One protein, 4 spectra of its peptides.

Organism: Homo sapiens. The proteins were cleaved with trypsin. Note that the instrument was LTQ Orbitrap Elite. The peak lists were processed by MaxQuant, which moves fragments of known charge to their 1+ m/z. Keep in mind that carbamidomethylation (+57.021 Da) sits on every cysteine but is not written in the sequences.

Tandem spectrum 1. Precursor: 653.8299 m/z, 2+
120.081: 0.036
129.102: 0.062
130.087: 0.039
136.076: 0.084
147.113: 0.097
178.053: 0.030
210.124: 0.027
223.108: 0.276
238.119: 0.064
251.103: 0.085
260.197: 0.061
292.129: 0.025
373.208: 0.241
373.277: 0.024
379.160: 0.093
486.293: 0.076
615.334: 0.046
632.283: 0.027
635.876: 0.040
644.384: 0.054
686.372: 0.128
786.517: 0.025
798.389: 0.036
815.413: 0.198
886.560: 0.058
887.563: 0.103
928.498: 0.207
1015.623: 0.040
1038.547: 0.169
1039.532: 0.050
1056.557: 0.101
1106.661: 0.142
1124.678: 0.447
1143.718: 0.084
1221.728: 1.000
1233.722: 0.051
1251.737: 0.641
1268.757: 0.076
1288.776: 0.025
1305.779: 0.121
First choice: SYQLEAELPEK
Probability: 0.99
Interpreted peaks:
129.102	y1-H2O
130.087	y1-NH3
136.076	imm Y
147.113	y1
223.108	a2
251.103	b2
373.208	y3
379.160	b3
486.293	y4
615.334	y5
686.372	y6
798.389	y7-NH3
815.413	y7
928.498	y8
1038.547	y9-H2O
1039.532	y9-NH3
1056.557	y9

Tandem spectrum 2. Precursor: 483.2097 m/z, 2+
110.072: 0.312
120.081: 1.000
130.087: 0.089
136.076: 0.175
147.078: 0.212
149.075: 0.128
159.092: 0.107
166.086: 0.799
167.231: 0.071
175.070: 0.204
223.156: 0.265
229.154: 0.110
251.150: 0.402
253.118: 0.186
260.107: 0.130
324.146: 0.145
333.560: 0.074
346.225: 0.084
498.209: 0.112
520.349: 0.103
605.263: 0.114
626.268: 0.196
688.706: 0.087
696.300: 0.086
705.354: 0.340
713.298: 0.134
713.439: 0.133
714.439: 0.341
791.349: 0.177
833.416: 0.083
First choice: SSWHQSSF
Probability: 0.99
Interpreted peaks:
110.072	imm H
120.081	imm F
147.078	a2
159.092	imm W
166.086	y1
175.070	b2
253.118	y2
324.146	int WH
498.209	b4
605.263	y5
626.268	b5
713.298	b6
791.349	y6

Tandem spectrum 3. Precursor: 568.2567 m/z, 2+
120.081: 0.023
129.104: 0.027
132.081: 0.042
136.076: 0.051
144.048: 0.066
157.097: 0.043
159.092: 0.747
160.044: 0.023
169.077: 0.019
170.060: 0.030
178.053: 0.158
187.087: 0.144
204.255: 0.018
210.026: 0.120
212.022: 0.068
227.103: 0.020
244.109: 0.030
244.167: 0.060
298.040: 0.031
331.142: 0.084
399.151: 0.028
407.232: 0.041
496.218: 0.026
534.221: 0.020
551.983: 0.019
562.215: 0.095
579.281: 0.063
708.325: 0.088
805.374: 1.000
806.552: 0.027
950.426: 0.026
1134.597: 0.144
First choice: SGWPEGDYPK
Probability: 0.99
Interpreted peaks:
129.104	y1-H2O
136.076	imm Y
159.092	imm W
227.103	int PE
244.109	int GW
244.167	y2
331.142	b3
399.151	int PEGD
407.232	y3
562.215	int PEGDY
579.281	y5
708.325	y6
805.374	y7

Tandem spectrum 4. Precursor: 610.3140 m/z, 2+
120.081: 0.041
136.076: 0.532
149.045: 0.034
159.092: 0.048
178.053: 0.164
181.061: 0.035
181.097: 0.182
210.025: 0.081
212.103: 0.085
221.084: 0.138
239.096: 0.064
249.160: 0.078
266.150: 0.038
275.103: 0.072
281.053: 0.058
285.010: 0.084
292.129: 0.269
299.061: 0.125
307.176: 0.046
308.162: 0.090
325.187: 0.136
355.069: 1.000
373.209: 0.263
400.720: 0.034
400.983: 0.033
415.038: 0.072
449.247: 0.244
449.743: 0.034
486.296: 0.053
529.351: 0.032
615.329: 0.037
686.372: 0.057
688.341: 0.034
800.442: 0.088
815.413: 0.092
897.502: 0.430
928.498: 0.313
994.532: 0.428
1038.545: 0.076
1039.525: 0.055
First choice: YQLEAELPEK
Probability: 0.99
Interpreted peaks:
136.076	imm Y
275.103	b2-NH3
292.129	b2
373.209	y3
486.296	y4
615.329	y5
686.372	y6
815.413	y7
928.498	y8
1038.545	y9-H2O
1039.525	y9-NH3

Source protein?
Plakophilin-2 (PKP2, Q99959).

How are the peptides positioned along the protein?
SSWHQSSF (288-295), SGWPEGDYPK (536-545), SYQLEAELPEK (615-625), YQLEAELPEK (616-625).

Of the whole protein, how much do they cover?
29 of the 881 residues, or 3%.